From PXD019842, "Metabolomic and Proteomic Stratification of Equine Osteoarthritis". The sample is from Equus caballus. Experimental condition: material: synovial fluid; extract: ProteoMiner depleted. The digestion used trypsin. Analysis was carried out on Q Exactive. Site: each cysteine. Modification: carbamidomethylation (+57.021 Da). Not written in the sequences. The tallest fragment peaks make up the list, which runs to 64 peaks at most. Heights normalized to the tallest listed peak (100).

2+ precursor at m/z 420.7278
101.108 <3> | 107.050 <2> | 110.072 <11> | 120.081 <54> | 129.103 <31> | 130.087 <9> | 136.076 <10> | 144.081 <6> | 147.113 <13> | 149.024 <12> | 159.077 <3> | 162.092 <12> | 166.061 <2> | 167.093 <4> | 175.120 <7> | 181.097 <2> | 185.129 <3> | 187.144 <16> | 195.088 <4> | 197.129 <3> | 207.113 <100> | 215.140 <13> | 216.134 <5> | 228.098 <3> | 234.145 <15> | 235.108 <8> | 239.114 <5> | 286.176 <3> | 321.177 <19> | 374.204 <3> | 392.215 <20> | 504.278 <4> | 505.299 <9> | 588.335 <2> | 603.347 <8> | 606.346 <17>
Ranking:
1. SFTLASSK | confident, 99%
Molecular formula: C37H61N9O13
Calculated mass: 839.4389 Da
Mass error: +2.6 ppm
Matched intensity: 79%
Bonds covered: 6 of 7
Observed mass: 839.441 Da
Stretches of unproven order: S1-F2
Peaks accounted for:
ion	m/z
y1	147.113
y2	234.145
y3	321.177
y4	392.215
y5	505.299
y6	606.346
b2	235.108
y1-H2O	129.103
y1-NH3	130.087
y2-H2O	216.134
y4-H2O	374.204
y6-H2O	588.335
a2	207.113
int(AS)	159.077
int(LA)	185.129
int(TL-CO)	187.144
int(TL-H2O)	197.129
int(TL)	215.140
int(TLA)	286.176
imm(K)	101.108
imm(F)	120.081